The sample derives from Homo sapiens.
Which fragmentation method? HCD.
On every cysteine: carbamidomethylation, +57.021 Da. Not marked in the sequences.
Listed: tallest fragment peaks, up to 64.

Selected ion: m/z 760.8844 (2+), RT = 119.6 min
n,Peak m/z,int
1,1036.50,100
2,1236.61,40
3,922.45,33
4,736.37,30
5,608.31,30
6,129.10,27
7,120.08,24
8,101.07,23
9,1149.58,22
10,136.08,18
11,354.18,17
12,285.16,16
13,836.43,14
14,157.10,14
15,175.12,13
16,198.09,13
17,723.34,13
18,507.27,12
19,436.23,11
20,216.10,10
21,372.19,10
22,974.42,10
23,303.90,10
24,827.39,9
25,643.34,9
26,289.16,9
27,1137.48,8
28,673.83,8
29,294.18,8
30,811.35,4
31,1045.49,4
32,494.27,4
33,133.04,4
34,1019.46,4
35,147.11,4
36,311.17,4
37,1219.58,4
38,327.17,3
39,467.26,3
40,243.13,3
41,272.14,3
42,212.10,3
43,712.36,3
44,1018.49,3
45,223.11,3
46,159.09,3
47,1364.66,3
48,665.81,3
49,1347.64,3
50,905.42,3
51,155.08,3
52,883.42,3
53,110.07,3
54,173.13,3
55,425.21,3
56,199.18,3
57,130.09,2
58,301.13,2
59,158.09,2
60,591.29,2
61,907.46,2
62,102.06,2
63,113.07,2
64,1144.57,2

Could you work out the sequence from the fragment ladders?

A neutral mass of 1519.754 Da follows from the precursor at m/z 760.8844 with charge 2+.

y ladder from the C-terminus, baseline water + proton = 19.018:
y1 175.12: +156.10 = R
y2 289.16: +114.04 = N
y3 436.23: +147.07 = F
y4 507.27: +71.04 = A
y5 608.31: +101.04 = T
y6 736.37: +128.06 = Q
y7 922.45: +186.08 = W
y8 1036.50: +114.05 = N
y9 1149.58: +113.08 = L/I
y10 1236.61: +87.03 = S
y11 1364.66: +128.05 = Q
Subtracting the last y ion from MH+: 156.10 = perhaps R, or G + V (order unknown)

b ladder, read from the N-terminal end, beginning with a proton (1.007):
b 157.10: +156.09 = perhaps R, or G + V (order unknown)
b 285.16: +128.06 = Q
b 372.19: +87.03 = S

Together the steps give [156.09 Da]QSLNWQTAFNR, with each open stretch written as its mass. Mass does not tell L from I, so L stands for either.

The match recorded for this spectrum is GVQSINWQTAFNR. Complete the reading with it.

156.09 Da is GV, whose residues add up to 156.090.
Whole peptide: calculated 1519.753 Da, measured 1519.754.

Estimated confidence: 0.99
Marked peaks: 101.07 [imm Q]; 120.08 [imm F]; 129.10 [a2]; 157.10 [b2]; 158.09 [y1-NH3]; 159.09 [imm W]; 175.12 [y1]; 198.09 [int(QS-H2O)]; 216.10 [int(QS)]; 272.14 [y2-NH3]; 285.16 [b3]; 289.16 [y2]; 301.13 [int(NW)]; 354.18 [b4-H2O]; 372.19 [b4]; 436.23 [y3]; 467.26 [b5-H2O]; 507.27 [y4]; 591.29 [y5-NH3]; 608.31 [y5]; 673.83 [y11-H2O++]; 736.37 [y6]; 905.42 [y7-NH3]; 922.45 [y7]; 1018.49 [y8-H2O]; 1019.46 [y8-NH3]; 1036.50 [y8]; 1149.58 [y9]; 1219.58 [y10-NH3]; 1236.61 [y10]; 1347.64 [y11-NH3]; 1364.66 [y11]